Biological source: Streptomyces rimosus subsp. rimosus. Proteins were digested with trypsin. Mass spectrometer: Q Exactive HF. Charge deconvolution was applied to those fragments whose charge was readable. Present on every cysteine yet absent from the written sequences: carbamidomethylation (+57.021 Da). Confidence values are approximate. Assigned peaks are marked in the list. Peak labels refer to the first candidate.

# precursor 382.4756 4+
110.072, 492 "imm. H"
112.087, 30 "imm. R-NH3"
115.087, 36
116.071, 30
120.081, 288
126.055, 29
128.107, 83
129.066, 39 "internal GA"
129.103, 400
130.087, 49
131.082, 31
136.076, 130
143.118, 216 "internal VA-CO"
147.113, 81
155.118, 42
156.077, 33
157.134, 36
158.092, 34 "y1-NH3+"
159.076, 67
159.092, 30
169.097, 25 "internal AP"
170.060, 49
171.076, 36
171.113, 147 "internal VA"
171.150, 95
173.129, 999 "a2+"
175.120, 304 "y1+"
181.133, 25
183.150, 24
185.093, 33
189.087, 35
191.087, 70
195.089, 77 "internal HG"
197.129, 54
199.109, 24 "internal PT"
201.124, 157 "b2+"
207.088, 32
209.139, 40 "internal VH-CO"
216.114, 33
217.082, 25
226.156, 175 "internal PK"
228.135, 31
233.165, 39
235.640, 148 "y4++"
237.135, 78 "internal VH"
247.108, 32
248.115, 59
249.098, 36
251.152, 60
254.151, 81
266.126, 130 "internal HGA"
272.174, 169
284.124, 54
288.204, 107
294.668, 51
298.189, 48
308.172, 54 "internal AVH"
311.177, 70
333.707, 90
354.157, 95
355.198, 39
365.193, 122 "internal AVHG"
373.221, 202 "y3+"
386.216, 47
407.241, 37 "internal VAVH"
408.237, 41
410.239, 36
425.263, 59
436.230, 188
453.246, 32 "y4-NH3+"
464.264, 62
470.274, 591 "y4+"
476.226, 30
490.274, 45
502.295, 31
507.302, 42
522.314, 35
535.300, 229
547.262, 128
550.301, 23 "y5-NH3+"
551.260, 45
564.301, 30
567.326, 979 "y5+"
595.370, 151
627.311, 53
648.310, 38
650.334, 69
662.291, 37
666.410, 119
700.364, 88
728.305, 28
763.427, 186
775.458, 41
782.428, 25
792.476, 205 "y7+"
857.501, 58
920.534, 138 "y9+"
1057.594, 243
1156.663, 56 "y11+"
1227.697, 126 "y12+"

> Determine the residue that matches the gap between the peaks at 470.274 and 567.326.
Delta = 97.052; match: proline (P) (residue mass 97.053).

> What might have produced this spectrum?
1) TVVAVHGAPKPPPTR (prob. 99%)

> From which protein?
6-phosphogluconolactonase (pgl2, A0ABY3Z8P6), residues 174 to 188.

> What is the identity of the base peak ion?
m/z 173.129 is assigned as a2+, that is, the first 2 residues (TV), charge 1+, minus CO.